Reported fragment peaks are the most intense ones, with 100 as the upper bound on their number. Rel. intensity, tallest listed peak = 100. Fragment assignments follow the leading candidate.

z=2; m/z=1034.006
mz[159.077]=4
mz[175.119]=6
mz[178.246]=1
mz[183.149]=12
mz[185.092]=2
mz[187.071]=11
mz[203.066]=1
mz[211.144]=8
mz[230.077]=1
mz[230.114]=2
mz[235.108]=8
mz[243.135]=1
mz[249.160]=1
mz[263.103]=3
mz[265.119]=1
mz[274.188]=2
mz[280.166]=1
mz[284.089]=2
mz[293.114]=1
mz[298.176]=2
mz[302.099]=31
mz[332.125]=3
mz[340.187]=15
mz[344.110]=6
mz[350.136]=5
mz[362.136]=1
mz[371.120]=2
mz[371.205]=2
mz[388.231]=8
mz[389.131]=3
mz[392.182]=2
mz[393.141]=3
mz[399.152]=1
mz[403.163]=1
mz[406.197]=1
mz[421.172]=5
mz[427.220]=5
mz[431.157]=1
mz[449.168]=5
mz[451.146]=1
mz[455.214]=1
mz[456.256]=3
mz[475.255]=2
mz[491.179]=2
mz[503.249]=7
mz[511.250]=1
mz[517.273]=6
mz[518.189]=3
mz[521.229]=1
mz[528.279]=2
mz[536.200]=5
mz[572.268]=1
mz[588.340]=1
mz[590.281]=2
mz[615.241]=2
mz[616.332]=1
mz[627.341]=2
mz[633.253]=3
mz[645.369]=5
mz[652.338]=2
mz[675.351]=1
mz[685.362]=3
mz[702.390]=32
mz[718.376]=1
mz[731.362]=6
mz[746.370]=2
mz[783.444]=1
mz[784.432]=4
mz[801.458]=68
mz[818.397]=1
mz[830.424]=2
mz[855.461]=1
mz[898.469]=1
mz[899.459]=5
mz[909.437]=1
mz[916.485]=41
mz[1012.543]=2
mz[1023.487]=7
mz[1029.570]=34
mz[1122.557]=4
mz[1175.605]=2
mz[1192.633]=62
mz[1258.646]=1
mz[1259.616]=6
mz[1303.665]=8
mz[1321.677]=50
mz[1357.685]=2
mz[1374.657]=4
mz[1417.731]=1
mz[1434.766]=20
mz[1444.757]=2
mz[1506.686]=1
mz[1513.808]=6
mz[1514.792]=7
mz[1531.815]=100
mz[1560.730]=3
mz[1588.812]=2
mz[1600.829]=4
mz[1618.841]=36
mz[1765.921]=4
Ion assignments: 175.119 -> y1 +R, 274.188 -> y2 +V, 388.231 -> y3 +N, 517.273 -> y4 +E, 645.369 -> y5 +K, 702.390 -> y6 +G, 801.458 -> y7 +V, 916.485 -> y8 +D, 1029.570 -> y9 +L, 1192.633 -> y10 +Y, 1321.677 -> y11 +E, 1434.766 -> y12 +I, 1531.815 -> y13 +P, 1618.841 -> y14 +S, 1765.921 -> y15 +F, 187.071 -> b2 +DA, 302.099 -> b3 +D, 449.168 -> b4 +F, 536.200 -> b5 +S, 633.253 -> b6 +P, 371.205 -> y3-NH3, 685.362 -> y6-NH3, 783.444 -> y7-H2O, 784.432 -> y7-NH3, 898.469 -> y8-H2O, 899.459 -> y8-NH3, 1012.543 -> y9-NH3, 1175.605 -> y10-NH3, 1303.665 -> y11-H2O, 652.338 -> y11-H2O++, 1417.731 -> y12-NH3, 1513.808 -> y13-H2O, 1514.792 -> y13-NH3, 1600.829 -> y14-H2O, 284.089 -> b3-H2O, 431.157 -> b4-H2O, 518.189 -> b5-H2O, 615.241 -> b6-H2O, 159.077 -> a2, 421.172 -> a4, 183.149 -> int PI-CO, 185.092 -> int SP, 211.144 -> int PI, 235.108 -> int FS, 243.135 -> int IE, 263.103 -> int DF, 265.119 -> int EY-CO, 280.166 -> int SPI-H2O, 293.114 -> int EY, 298.176 -> int SPI, 332.125 -> int DFS-H2O, 340.187 -> int PIE, 350.136 -> int DFS, 392.182 -> int YLD, 406.197 -> int IEY, 427.220 -> int SPIE, 503.249 -> int PIEY, 521.229 -> int EYLD, 616.332 -> int PIEYL, 731.362 -> int PIEYLD
Plausible peptides:
  DADFSPIEYLDVGKENVR, 0.99
Calculated monoisotopic mass: 2065.9956 Da | Cleavages seen: 16 of 17 | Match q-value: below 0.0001 | Observed mass: 2065.997 Da | Order taken from the database: D1-A2

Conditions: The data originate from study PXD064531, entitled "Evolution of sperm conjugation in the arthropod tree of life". The sample: organism: Cuerna striata; material: spermatostyles (pooled from several males); extract: SDS-PAGE gel slice, in-gel tryptic digest; fraction: gel slice 3. The enzyme used for digestion was trypsin. Mass spectrometer used: Orbitrap Fusion Lumos.